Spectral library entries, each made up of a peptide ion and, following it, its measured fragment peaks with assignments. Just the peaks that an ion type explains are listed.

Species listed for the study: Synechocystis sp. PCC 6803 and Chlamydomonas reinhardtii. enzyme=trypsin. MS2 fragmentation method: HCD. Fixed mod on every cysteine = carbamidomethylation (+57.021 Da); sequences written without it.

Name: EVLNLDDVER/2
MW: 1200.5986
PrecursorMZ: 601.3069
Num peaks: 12
175.118 175 y1
201.123 973 a2
211.107 158 b2-H2O
228.133 256 int. LN
229.117 477 b2
403.229 229 y3
518.255 442 y4
633.282 629 y5
746.364 475 y6
843.384 293 y7-NH3
860.409 999 y7
973.494 556 y8
Chance of being right: 99%

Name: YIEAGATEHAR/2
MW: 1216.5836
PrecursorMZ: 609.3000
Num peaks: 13
136.075 577 immonium Y
249.159 974 a2
277.154 348 b2
383.212 86 y3
406.196 130 b3
462.221 147 y9-H2O 2+
613.303 153 y5
741.362 466 y7
812.398 603 y8
923.432 113 y9-H2O
924.419 82 y9-NH3
941.439 999 y9
1054.530 146 y10
Chance of being right: 99%

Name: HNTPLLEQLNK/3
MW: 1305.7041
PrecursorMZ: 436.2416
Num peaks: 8
147.112 303 y1
261.156 572 y2
353.156 999 b3
374.240 232 y3
563.290 514 b5
631.340 418 y5
676.380 290 b6
744.422 471 y6
Chance of being right: 99%